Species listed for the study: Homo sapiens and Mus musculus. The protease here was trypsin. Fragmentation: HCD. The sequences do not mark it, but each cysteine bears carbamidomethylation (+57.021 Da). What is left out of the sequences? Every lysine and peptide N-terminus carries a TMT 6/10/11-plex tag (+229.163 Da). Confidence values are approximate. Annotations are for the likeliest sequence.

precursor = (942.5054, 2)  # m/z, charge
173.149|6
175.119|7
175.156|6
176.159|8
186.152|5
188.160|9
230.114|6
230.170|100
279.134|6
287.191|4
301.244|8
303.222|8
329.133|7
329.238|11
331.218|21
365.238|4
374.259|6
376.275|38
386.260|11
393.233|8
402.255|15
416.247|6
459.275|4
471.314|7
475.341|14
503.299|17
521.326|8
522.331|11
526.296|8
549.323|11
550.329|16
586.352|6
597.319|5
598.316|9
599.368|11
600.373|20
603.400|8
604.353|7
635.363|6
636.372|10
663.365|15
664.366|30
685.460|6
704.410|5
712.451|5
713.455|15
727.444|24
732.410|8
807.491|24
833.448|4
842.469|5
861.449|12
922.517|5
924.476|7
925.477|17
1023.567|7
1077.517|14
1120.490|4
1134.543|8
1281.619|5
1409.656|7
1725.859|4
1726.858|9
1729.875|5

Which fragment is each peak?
{"tag ion": 230.170, "a(1)": 303.222, "b(1)": 331.218, "a(2)": 374.259, "y(1)": 376.275, "b(2)": 402.255, "y(2)": 475.341, "b(3)": 503.299, "y(3)": 603.400, "b(4)": 604.353, "a(5)": 704.410, "b(5)": 732.410, "y(5)": 807.491, "b(6)": 861.449, "y(6)": 922.517, "y(7)": 1023.567, "b(8)": 1077.517, "b(9)": 1134.543, "b(10)": 1281.619, "b(11)": 1409.656}

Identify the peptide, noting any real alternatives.
TATTQETDGFQVK [secure]

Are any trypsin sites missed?
No missed cleavages.